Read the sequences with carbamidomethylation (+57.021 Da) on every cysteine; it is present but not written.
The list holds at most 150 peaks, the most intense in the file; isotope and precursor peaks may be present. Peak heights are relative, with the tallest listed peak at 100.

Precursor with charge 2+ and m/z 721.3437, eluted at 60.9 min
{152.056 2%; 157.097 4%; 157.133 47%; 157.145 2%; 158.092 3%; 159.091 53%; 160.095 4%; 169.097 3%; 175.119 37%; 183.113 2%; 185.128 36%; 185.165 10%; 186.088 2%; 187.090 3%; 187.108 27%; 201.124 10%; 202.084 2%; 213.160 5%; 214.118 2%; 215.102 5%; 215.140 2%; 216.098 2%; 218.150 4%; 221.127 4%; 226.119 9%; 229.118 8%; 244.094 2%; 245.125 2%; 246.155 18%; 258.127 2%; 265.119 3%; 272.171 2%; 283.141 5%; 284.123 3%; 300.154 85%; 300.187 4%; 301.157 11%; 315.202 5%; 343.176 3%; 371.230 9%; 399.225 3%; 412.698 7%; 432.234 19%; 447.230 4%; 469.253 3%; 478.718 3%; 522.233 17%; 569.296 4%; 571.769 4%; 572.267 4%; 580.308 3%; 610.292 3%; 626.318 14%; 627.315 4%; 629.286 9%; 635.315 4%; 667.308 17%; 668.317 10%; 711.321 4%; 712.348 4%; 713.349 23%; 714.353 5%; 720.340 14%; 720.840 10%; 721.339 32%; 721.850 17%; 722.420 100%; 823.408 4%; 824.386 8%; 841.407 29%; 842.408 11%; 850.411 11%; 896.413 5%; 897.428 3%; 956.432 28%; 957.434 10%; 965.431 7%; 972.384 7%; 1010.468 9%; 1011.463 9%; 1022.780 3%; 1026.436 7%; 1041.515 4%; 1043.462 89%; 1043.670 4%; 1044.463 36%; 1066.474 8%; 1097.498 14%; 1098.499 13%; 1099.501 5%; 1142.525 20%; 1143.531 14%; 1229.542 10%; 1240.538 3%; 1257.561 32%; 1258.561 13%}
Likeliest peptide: ALDVSDQSGHWAR (prob. 0.99)
Modified residues: none
Chemical formula: C61H92N20O21
Precursor error: -1.2 ppm
Intensity explained: 70%
Backbone bonds with an ion: 11 of 12
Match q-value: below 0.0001
Protein match: PD-(D/E)XK endonuclease-like domain-containing protein (SPO3872, Q5LLQ0)
Protein's organism: Ruegeria pomeroyi
Order taken from the database: A1-L2
Annotation: 175.119 y1; 246.155 y2; 432.234 y3; 569.296 y4; 626.318 y5; 713.349 y6; 841.407 y7; 956.432 y8; 478.718 y8++; 1043.462 y9; 522.233 y9++; 1142.525 y10; 571.769 y10++; 1257.561 y11; 629.286 y11++; 185.128 b2; 300.154 b3; 399.225 b4; 1010.468 b10; 158.092 y1-NH3; 823.408 y7-H2O; 824.386 y7-NH3; 412.698 y7-NH3++; 1026.436 y9-NH3; 1240.538 y11-NH3; 711.321 b7-H2O; 157.133 a2; 371.230 a4; 712.348 precursor-H2O++; 721.339 precursor++; 169.097 int VS-H2O; 187.108 int VS; 201.124 int LD-CO; 215.102 int DV; 216.098 int QS; 229.118 int LD; 244.094 int DQ; 159.091 Imm-W; 160.095 Imm-W M+1; 301.157 b3 M+1; 572.267 y10++ M+1; 714.353 y6 M+1; 842.408 y7 M+1; 957.434 y8 M+1; 1011.463 b10 M+1; 1044.463 y9 M+1; 1143.531 y10 M+1; 1258.561 y11 M+1
Probably mixed in: GVWSNTQGYSNAR, charge 2, m/z 720.33; its peaks: 157.097 b2; 343.176 b3; 447.230 y4; 610.292 y5; 1097.498 y10

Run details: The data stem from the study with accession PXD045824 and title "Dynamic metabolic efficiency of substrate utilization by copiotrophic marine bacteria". The study's record names Alteromonas macleodii and Ruegeria pomeroyi DSS-3. The sample: strain: DSS-3; material: cells; medium: acetate. Protease: trypsin. Data acquired on Orbitrap Fusion.